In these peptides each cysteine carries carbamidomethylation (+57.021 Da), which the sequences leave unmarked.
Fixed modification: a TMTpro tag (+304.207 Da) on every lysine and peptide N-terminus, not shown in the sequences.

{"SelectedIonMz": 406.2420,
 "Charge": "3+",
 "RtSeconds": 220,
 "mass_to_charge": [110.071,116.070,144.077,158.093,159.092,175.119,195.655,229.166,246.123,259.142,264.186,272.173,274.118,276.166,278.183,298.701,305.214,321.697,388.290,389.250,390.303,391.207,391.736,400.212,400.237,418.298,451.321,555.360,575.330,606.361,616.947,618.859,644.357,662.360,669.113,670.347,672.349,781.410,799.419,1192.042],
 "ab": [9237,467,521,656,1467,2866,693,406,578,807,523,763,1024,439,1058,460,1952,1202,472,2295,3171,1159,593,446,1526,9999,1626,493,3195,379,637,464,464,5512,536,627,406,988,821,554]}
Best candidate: LHSWITR
Estimated confidence: low
Not ruled out: IHSWLTR [low]
What each peak is (best match): 418.298: b1; 110.071: imm(H); 662.360: y5; 575.330: y4; 390.303: a1; 175.119: y1; 389.250: y3; 305.214: cleaved tag; 400.237: precursor-H2O+++; 159.092: imm(W); 321.697: b3++; 391.207: y6-H2O++; 278.183: b2++; 274.118: SW internal; 781.410: y6-H2O; 799.419: y6; 259.142: y2-NH3; 158.093: y1-NH3; 246.123: SW-CO internal; 555.360: b2; 644.357: y5-H2O; 400.212: y6++; 276.166: y2

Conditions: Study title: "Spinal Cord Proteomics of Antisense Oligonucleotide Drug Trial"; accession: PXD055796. Origin (species): Homo sapiens. Sample details: run type: fraction series; material: spinal cord tissue; extract: high-pH reversed-phase peptide fraction; fraction: 23. The proteins underwent trypsin digestion. Peptides were fragmented with HCD and the spectra were recorded on Orbitrap Astral.